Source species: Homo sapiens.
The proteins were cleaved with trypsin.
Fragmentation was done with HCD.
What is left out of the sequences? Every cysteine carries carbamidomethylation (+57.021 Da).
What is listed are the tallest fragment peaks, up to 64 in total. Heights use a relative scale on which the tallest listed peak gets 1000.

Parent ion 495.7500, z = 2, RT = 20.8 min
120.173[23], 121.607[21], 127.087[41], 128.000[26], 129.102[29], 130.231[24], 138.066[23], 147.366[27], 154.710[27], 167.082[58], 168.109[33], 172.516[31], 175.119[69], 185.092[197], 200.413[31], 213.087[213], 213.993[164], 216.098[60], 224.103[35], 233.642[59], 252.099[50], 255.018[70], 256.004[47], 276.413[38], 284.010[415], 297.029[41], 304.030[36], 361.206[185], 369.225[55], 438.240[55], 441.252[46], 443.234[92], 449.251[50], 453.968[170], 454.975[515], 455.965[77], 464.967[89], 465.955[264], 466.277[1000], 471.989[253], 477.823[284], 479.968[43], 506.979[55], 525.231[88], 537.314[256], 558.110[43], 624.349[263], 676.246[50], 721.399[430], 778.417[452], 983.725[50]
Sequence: DPGPSAPPPR (confidence 0.90)
Calculated monoisotopic mass: 989.4930 Da; Matched intensity: 50%; Precursor neutral mass: 989.485 Da
Fragment annotation:
175.12,y1+ +R
369.23,y3+ +PP
466.28,y4+ +P
537.31,y5+ +A
624.35,y6+ +S
721.40,y7+ +P
361.21,y7++
778.42,y8+ +G
438.24,y9++ +P
213.09,b2+ +DP
525.23,b6+
449.25,y4-NH3+
252.10,b3-H2O+
185.09,a2+